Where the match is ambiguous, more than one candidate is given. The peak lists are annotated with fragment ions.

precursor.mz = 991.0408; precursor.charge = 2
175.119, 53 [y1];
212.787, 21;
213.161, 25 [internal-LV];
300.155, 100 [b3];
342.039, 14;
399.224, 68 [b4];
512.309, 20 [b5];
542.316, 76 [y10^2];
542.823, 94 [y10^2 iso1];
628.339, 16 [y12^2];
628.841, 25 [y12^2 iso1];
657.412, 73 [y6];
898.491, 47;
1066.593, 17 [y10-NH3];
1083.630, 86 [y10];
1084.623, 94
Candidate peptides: {"ADLVLVDGDPLTDIAAARR": "probable"}
Mods: none
Monoisotopic mass: 1980.0640 Da
Error: +1.5 ppm
Matched intensity: 79%
Bonds covered: 7 of 18
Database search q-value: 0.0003
From protein: Amidohydrolase (DC432_14890, A0A2T7VZK8)
Protein positions: 359-377
Observed mass: 1980.067 Da
Order not fixed by the main ion series: A1-L3, V6-D7, G8-D9, P10-D13, I14-R18

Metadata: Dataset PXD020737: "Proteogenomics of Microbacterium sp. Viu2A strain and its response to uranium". Sample: Microbacterium sp. Digestion was done with trypsin. The instrument was Q Exactive HF.